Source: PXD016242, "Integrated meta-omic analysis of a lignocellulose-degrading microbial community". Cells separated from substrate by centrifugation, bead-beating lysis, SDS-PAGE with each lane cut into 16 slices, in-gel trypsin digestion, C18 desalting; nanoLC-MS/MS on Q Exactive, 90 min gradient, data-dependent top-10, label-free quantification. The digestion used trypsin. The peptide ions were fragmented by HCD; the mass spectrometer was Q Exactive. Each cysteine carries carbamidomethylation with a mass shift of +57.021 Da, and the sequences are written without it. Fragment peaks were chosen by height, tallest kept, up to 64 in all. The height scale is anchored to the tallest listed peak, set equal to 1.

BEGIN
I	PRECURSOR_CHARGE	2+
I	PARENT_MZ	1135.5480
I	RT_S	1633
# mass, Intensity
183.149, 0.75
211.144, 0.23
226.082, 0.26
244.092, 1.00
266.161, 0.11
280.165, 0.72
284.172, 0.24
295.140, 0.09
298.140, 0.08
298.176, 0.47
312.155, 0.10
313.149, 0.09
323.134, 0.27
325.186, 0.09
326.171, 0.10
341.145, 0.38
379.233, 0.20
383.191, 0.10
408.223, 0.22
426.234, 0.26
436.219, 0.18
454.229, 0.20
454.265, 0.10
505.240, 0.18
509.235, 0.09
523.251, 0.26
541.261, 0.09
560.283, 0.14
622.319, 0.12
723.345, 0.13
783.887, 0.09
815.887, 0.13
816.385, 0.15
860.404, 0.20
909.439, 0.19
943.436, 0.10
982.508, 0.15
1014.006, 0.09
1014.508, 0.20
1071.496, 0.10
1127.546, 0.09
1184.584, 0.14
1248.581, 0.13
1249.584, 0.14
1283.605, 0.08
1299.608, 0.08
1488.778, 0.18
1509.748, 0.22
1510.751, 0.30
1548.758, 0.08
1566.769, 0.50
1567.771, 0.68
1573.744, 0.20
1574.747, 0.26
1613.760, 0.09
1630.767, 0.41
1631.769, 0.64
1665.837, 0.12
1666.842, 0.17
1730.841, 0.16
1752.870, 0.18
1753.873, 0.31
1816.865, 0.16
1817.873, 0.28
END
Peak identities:
y2: 284.172
y4: 560.283
y5: 723.345
y6: 860.404
y9: 1248.581
y12: 1573.744
y13: 1630.767
y13++: 815.887
y15: 1816.865
y17++: 1014.006
b2: 244.092
b3: 341.145
b4: 454.229
b5: 541.261
y2-H2O: 266.161
y7-CH4SO: 943.436
y8-CH4SO: 1071.496
y9-CH4SO: 1184.584
y10-CH4SO: 1299.608
y12-CH4SO: 1509.748
y13-CH4SO: 1566.769
y13-CH4SO++: 783.887
y14-CH4SO: 1665.837
y15-CH4SO: 1752.870
b2-H2O: 226.082
b3-H2O: 323.134
b4-H2O: 436.219
b5-H2O: 523.251
b6-H2O: 622.319
a3: 313.149
a4: 426.234
int. PIS-H2O: 280.165
int. PIS: 298.176
int. NPI: 325.186
int. PLD: 326.171
int. GPLD: 383.191
int. PISVG: 454.265
y13++ iso1: 816.385
y17++ iso1: 1014.508
y9 iso1: 1249.584
y12-CH4SO iso1: 1510.751
y13-CH4SO iso1: 1567.771
y12 iso1: 1574.747
y13 iso1: 1631.769
y14-CH4SO iso1: 1666.842
y15-CH4SO iso1: 1753.873
y15 iso1: 1817.873
Candidate: ENPISVGPLDLQM[+15.9949]HYFEHK, almost certain, 99%
Modifications: oxidation on M13
Calculated mass: 2269.0838 Da
Explained intensity: 79%
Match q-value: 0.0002
Protein: Pyruvate flavodoxin/ferredoxin oxidoreductase domain protein (Cthe_2392, A3DI15)
Protein positions: 204-222
Organism: Acetivibrio thermocellus
Neutral mass: 2269.081 Da
Residues the ladder does not order: E1-N2, P8-D10, L11-M13, F16-E17, H18-K19